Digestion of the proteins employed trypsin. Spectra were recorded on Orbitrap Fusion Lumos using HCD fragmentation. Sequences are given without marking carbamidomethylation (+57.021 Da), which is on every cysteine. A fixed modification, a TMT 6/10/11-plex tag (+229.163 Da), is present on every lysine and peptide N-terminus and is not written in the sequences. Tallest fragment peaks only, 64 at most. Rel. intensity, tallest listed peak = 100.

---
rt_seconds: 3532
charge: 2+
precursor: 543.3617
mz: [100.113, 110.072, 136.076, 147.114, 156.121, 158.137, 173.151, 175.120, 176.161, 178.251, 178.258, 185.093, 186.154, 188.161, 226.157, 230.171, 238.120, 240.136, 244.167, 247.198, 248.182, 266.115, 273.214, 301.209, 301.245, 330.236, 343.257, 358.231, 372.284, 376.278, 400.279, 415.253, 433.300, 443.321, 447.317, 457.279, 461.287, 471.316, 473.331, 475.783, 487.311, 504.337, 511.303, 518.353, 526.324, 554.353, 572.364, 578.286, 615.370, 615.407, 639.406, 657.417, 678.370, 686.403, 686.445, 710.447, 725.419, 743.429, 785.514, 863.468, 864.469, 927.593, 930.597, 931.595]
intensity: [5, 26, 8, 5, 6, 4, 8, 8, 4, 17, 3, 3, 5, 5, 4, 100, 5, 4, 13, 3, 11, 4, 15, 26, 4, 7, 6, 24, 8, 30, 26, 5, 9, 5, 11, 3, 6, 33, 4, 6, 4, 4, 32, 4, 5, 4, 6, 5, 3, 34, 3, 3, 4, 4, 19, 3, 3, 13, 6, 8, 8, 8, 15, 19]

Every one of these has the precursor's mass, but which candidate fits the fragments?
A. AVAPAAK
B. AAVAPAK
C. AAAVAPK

It is A, AVAPAAK.

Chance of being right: 99%
Ions assigned: 230.17 is cleaved tag, 615.41 is y4, 471.32 is b3, 376.28 is y1, 301.21 is b1, 400.28 is b2, 686.45 is y5, 273.21 is a1, 447.32 is y2, 372.28 is a2, 785.51 is y6, 443.32 is a3, 518.35 is y3, 240.14 is int. APA, 710.45 is b6, 639.41 is b5